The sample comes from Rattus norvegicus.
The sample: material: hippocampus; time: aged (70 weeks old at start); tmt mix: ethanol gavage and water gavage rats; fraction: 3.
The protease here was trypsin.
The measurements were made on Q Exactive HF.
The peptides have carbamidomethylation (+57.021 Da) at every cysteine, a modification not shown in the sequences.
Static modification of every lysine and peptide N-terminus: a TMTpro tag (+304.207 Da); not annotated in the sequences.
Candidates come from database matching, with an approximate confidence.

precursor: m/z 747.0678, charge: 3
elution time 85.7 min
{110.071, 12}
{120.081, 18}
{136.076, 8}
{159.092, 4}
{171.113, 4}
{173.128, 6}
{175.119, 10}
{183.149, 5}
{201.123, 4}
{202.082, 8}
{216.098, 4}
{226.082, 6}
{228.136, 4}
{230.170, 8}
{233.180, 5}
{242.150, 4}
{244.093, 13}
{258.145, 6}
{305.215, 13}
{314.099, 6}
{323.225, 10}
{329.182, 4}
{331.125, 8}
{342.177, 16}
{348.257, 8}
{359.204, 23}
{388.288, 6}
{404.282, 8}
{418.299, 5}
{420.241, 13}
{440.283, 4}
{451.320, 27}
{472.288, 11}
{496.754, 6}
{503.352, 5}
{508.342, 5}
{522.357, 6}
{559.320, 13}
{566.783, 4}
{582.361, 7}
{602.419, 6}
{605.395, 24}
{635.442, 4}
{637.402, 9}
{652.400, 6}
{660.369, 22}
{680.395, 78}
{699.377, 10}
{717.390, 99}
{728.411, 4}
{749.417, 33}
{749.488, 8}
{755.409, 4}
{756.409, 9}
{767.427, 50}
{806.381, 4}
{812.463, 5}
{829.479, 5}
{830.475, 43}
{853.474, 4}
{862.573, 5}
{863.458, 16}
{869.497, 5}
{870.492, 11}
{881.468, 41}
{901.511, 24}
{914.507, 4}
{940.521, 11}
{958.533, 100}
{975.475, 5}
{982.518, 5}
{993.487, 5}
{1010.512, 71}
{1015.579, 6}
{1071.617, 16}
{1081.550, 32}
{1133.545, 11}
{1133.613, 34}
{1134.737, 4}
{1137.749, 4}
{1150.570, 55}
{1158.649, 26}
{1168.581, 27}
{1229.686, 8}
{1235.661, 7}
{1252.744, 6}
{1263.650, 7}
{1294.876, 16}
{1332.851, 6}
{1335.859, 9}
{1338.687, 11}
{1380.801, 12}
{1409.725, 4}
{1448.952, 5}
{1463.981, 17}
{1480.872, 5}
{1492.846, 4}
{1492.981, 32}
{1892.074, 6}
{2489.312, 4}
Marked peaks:
- y1 +R, 175.119
- y3 +PS, 359.204
- y4 +L, 472.288
- y5 +S, 559.320
- y6 +T, 660.369
- y7 +G, 717.390
- y8 +I, 830.475
- y9 +A, 901.511
- y10 +G, 958.533
- y11 +L, 1071.617
- y12 +S, 1158.649
- y13 +A, 1229.686
- b1 +D, 420.241
- b3 +FL, 680.395
- b4 +S, 767.427
- b5 +N, 881.468
- b6 +E, 1010.512
- b7 +A, 1081.550
- b8 +S, 1168.581
- b10 +LG, 1338.687
- b11 +A, 1409.725
- y3-NH3, 342.177
- y4-NH3²⁺, 228.136
- y7-H2O, 699.377
- y8-H2O, 812.463
- y10-H2O, 940.521
- b4-H2O, 749.417
- b5-H2O, 863.458
- b6-NH3, 993.487
- b8-H2O, 1150.570
- b9-H2O, 1263.650
- a3, 652.400
- a5, 853.474
- a6, 982.518
- internal LG, 171.113
- internal LS-CO, 173.128
- internal LS, 201.123
- internal SN, 202.082
- internal NE-CO, 216.098
- internal NE-H2O, 226.082
- internal LGA, 242.150
- internal NE, 244.093
- internal SLG, 258.145
- internal ASLG, 329.182
- internal SNE, 331.125
- immonium F, 120.081
- cleaved tag, 305.215
Potential peptides: {"DFLSNEASLGAIGTSLPSR": "confident"}
Mods: only the fixed ones; Calculated mass: 2238.1817 Da; Backbone bonds with an ion: 16 of 18; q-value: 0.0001; Source protein: Ankyrin repeat and IBR domain-containing protein 1 (Ankib1, D4A731); Precursor neutral mass: 2238.182 Da; Order not shown by the fragments: F2-L3, P17-S18